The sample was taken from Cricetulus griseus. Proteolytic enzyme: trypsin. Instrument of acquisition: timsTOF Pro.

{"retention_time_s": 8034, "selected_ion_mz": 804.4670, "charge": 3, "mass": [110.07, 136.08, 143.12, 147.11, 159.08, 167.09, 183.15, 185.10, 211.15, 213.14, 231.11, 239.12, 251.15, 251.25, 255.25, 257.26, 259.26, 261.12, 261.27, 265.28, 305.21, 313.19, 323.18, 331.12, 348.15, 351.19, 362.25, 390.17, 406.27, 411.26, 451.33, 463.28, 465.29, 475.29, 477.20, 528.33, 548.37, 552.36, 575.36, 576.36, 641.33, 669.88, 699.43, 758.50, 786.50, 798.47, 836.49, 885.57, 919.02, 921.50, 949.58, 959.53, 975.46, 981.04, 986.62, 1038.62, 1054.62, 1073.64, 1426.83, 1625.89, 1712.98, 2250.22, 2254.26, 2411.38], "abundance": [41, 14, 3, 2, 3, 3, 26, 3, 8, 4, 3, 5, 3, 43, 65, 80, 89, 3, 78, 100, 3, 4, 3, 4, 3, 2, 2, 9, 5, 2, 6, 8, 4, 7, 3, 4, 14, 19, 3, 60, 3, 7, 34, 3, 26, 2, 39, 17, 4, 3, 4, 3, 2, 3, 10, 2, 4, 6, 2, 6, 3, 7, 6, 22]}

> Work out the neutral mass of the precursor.
2410.379 Da. Working: subtract the proton mass 1.00728 from the m/z, then multiply by 3.

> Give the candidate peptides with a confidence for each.
(tmtpro)-TGIPIVTSPYEIHFTK(tmtpro) (prob. 99%)

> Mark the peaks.
576.36 is b(3) | 110.07 is immonium H | 836.49 is y(4) | 699.43 is y(3) | 786.50 is b(5) | 2411.38 is parent | 552.36 is y(2) | 885.57 is b(6) | 548.37 is a(3) | 136.08 is immonium Y | 986.62 is b(7) | 463.28 is b(2) | 475.29 is y(5)(2+) | 669.88 is y(8)(2+) | 451.33 is y(1) | 1073.64 is b(8) | 1625.89 is y(11) | 406.27 is b(1) | 949.58 is y(5) | 1712.98 is b(13) | 921.50 is b(14)-18(2+) | 981.04 is b(15)(2+) | 305.21 is cleaved tag | 411.26 is int PIVT | 798.47 is parent-18(3+)

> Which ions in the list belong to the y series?
y1, y2, y3, y4, y5, y8 and y11.

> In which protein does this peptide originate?
Complement C3 (C3, A0A8C2LJN1), residues 345 to 360; the same sequence is also encoded elsewhere (other genes: 1).